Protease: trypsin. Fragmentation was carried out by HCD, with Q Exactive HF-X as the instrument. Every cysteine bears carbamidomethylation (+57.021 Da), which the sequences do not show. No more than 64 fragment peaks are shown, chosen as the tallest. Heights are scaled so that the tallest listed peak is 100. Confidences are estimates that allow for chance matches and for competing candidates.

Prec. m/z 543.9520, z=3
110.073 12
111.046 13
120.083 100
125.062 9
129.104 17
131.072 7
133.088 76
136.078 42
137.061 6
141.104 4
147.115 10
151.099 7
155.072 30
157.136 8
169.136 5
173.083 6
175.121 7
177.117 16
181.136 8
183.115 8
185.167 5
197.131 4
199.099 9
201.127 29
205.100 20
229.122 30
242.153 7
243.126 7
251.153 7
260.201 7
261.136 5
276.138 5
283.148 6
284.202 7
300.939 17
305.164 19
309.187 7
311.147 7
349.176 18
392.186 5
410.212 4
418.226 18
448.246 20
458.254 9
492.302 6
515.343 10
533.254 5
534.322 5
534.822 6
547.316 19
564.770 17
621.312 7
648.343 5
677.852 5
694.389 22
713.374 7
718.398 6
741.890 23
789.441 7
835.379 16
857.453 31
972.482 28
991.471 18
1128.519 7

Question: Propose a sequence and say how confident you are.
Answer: FGAILHGVGGSTDGWR (confidence 99%)

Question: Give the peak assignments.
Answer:
imm. H: 110.07
imm. F: 120.08
y1: 175.12
b2: 205.10
GAI internal: 242.15
b3: 276.14
y3: 418.23
y4: 533.25
y11^2: 564.77
y12^2: 621.31
y13^2: 677.85
y14^2: 713.37
y15^2: 741.89
y8: 835.38
y10: 991.47
Further peaks fit a co-eluting peptide: IDYFVVSDK/2 at m/z 543.29, with y1 147.12, b2 229.12, y3 349.18, b3 392.19, y4 448.25, y5 547.32, y6 694.39, y7 857.45, y8 972.48